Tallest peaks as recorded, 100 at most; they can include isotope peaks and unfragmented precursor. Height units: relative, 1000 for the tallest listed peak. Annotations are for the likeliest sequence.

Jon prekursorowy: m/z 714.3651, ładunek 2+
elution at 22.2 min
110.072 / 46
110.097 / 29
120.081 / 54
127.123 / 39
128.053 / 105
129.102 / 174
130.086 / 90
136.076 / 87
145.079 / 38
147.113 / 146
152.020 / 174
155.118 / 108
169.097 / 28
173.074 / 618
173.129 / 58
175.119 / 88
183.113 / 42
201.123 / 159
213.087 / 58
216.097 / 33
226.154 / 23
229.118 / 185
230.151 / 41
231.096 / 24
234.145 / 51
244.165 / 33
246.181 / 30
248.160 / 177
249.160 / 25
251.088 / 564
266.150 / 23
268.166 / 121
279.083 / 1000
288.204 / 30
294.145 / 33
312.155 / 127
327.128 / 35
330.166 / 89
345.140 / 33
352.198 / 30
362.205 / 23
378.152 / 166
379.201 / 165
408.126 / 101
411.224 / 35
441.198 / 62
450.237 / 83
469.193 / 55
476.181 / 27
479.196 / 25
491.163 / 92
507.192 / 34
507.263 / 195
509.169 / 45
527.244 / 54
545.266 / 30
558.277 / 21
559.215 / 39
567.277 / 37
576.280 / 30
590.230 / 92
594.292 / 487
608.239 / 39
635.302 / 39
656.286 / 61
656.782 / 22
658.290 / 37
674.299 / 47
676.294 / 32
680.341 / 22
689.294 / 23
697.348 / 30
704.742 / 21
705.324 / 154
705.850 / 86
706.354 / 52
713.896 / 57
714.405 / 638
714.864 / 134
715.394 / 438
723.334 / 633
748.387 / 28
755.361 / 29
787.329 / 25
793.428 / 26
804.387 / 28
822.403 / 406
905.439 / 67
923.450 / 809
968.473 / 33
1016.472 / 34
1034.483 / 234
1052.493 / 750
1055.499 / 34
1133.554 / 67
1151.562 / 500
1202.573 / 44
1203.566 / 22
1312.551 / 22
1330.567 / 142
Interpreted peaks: none
Peptide matches: none found

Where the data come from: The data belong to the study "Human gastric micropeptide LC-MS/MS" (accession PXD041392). The sample under study is from Homo sapiens. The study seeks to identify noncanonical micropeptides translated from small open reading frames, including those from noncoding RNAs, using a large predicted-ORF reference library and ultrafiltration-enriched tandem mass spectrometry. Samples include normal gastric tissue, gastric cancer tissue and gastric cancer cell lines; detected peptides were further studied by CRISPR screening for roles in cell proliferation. Proteolysis: trypsin. Data were collected with HCD fragmentation on Orbitrap Fusion Lumos.